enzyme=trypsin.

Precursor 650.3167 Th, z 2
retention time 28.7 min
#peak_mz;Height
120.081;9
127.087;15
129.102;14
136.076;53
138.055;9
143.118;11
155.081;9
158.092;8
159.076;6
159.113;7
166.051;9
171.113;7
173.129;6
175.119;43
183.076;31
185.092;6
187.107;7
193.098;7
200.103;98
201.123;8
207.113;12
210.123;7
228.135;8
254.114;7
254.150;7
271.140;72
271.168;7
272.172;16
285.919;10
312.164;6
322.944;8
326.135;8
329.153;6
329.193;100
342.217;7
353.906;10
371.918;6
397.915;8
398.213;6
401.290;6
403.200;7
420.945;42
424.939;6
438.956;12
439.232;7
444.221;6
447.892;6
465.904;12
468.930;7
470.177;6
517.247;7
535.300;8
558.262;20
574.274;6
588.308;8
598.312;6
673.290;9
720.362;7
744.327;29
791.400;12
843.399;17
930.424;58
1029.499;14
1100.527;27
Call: AQAVSVADNDGPR, high, 99%
PTMs: none
Molecular formula: C52H86N18O21
Calculated monoisotopic mass: 1298.6215 Da
Precursor error: -2.0 ppm
Matched intensity: 61%
Backbone bonds with an ion: 11 of 12
Stretches of unproven order: A1-Q2
Peak assignments:
ion	m/z
y3+	329.193
b2+	200.103
b3+	271.140
y9+	930.424
y1+	175.119
b2-NH3+	183.076
y7+	744.327
y11+	1100.527
y5+	558.262
y8+	843.399
y2+	272.172
int. GP-CO	127.087
y10+	1029.499
int. AV-CO	143.118
int. GP	155.081
y6+	673.290
y1-NH3+	158.092
int. AV	171.113
b3-NH3+	254.114
int. VS-CO	159.113
int. VS	187.107
b5-H2O+	439.232
y3-NH3+	312.164
y4+	444.221